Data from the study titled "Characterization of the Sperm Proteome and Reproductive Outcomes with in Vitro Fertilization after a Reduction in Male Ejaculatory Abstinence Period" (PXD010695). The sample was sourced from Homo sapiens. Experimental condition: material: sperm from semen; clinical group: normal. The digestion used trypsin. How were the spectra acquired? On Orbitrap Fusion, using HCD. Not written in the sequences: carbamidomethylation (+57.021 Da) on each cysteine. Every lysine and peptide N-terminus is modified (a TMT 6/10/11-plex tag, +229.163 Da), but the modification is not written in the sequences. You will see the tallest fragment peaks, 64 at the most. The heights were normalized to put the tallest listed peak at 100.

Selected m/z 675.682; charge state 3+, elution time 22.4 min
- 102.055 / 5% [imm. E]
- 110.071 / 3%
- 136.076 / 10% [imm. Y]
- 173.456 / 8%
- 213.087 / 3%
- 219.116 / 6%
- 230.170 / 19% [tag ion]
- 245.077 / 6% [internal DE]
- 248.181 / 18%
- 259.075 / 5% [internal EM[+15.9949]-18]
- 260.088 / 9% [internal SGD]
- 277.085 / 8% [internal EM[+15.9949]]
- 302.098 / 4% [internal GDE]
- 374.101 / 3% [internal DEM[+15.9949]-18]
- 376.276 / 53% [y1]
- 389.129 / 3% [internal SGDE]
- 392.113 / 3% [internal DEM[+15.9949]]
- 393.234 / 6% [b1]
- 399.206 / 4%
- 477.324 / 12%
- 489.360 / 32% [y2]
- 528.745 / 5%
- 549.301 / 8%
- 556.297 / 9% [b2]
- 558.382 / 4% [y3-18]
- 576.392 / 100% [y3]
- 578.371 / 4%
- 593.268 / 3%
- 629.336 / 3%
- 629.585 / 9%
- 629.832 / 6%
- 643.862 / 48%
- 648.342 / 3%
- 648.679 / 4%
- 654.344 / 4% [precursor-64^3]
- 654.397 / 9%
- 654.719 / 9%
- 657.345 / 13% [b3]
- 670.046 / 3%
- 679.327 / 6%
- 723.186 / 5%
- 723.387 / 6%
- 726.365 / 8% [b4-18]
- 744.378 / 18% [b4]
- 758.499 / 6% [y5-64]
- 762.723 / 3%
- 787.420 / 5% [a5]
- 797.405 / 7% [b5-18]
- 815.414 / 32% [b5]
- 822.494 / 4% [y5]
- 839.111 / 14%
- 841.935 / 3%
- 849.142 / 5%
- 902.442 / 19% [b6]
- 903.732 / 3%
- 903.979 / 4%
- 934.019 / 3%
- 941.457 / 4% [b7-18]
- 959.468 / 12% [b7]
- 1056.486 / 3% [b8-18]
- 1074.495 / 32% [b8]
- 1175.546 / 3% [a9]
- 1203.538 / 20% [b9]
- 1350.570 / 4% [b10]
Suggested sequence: YYTSASGDEM[+15.9949]VSLK (confidence 99%)
Elemental formula: C83[13C]8H143N17[15N]2O30S; Monoisotopic mass: 2024.0178 Da; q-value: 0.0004; Source protein: Heat shock protein HSP 90-alpha (HSP90AA1, P07900); Protein positions: 465-478